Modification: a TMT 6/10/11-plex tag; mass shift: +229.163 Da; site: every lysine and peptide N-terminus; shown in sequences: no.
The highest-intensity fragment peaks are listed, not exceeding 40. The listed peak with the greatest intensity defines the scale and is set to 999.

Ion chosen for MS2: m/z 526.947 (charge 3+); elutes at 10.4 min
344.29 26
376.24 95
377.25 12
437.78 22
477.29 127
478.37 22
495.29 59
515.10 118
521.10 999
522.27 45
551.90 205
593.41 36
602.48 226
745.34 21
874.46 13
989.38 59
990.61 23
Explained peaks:
m/z 344.29: y4-H2O²⁺
m/z 376.24: y1
m/z 377.25: y1 isotope
m/z 437.78: b5²⁺
m/z 477.29: y2
m/z 478.37: y2 isotope
m/z 495.29: b6²⁺
m/z 521.10: precursor-H2O³⁺
m/z 551.90: b7²⁺
m/z 593.41: b8-H2O²⁺
m/z 602.48: b8²⁺
m/z 745.34: b4
m/z 874.46: b5
m/z 989.38: b6
Proposed peptides:
- EEEQEDLTK 99%
Modifications: only the fixed ones | Theoretical neutral mass: 1577.8190 Da | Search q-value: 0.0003 | Source protein: SWI/SNF complex subunit SMARCC2 (SMARCC2, Q8TAQ2) | Protein positions: 333-341

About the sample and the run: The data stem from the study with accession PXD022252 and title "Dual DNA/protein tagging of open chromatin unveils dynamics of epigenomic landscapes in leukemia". Sampled organism(s): Homo sapiens. Biotin-labelled nuclear lysates enriched on streptavidin beads, on-bead LysC/trypsin digestion, TMT labelling, pooling, basic reversed-phase fractionation into 24 fractions; nanoLC on Accucore C18, Orbitrap Fusion with SPS-MS3 TMT quantification. Sample details: material: nuclear lysate; extract: streptavidin enrichment of biotin-tagged chromatin proteins. Protease: trypsin. Instrument: LTQ Orbitrap (fragmentation by CID). Fragment m/z values are accurate only to about 0.5.